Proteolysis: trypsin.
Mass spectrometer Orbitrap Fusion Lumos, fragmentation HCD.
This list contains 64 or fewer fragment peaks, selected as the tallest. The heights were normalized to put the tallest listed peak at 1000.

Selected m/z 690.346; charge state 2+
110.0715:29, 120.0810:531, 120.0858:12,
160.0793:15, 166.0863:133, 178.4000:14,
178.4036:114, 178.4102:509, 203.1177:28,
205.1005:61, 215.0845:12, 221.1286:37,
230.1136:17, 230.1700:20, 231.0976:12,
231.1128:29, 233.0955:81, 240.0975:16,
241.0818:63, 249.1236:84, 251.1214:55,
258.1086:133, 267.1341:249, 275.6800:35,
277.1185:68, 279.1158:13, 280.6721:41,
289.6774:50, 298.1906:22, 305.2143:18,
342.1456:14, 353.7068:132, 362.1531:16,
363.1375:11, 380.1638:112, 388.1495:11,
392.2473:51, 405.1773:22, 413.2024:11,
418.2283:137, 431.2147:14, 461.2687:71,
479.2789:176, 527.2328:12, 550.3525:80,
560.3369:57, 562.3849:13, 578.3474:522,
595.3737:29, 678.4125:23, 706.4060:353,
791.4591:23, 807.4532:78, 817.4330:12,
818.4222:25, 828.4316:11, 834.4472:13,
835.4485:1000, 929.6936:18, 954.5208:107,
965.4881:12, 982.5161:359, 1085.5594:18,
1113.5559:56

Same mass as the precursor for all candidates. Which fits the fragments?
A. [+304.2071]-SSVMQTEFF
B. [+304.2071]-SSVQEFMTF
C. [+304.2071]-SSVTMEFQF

Option B. b and y ions with a match: 4 for A, 9 for B and 4 for C.

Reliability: confident
Peak assignments:
m/z 835.45: b5
m/z 120.08: immonium F
m/z 578.35: b3
m/z 982.52: b6
m/z 706.41: b4
m/z 267.13: y2
m/z 479.28: b2
m/z 166.09: y1
m/z 258.11: int QE
m/z 380.16: y3-H2O
m/z 954.52: a6
m/z 249.12: y2-H2O
m/z 233.10: int MT
m/z 550.35: a3
m/z 807.45: a5
m/z 461.27: b2-H2O
m/z 277.12: int EF
m/z 205.10: int MT-CO
m/z 560.34: b3-H2O
m/z 1113.56: b7
m/z 251.12: int FM-CO
m/z 392.25: b1
m/z 818.42: b5-NH3
m/z 678.41: a4
m/z 405.18: int QEF
m/z 1085.56: a7
m/z 305.21: tag ion
m/z 230.11: int QE-CO
m/z 240.10: int QE-H2O
m/z 279.12: int FM
m/z 817.43: b5-H2O
m/z 215.08: int MT-H2O
m/z 527.23: y4-H2O
m/z 965.49: b6-NH3